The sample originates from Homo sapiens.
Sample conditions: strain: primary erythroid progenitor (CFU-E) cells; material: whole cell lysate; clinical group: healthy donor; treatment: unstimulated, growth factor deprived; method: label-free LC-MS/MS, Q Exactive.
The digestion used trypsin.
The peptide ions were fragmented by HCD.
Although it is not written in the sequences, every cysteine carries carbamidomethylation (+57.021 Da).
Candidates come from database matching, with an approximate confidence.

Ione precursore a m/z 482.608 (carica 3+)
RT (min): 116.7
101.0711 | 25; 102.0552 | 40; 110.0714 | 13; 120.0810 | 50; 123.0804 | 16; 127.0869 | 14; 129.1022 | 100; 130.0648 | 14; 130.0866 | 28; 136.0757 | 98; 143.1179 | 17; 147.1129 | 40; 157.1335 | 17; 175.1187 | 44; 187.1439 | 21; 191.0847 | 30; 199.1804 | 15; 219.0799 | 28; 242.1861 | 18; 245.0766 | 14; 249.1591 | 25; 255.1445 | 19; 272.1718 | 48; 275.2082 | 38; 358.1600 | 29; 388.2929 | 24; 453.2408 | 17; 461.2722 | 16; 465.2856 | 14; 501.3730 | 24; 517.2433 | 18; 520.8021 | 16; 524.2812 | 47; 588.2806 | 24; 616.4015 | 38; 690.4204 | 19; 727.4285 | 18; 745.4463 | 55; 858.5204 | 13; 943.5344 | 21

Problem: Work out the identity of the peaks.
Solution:
m/z 147.11: y1 +K
m/z 275.21: y2 +K
m/z 388.29: y3 +I
m/z 501.37: y4 +I
m/z 616.40: y5 +D
m/z 745.45: y6 +E
m/z 858.52: y7 +L
m/z 465.29: y8++ +A
m/z 219.08: b2 +M(+15.99)A
m/z 517.24: b5 +GLQ
m/z 588.28: b6 +A
m/z 129.10: y1-H2O
m/z 130.09: y1-NH3
m/z 727.43: y6-H2O
m/z 520.80: y9-NH3++
m/z 524.28: b6-CH4SO
m/z 191.08: a2
m/z 461.27: parent-CH4SO+++
m/z 358.16: internal LED
m/z 101.07: imm Q
m/z 102.06: imm E

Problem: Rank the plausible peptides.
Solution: {"M(+15.99)AGLQALEDIIKK": "99%"}

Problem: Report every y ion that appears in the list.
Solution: y1, y2, y3, y4, y5, y6, y7 and y8.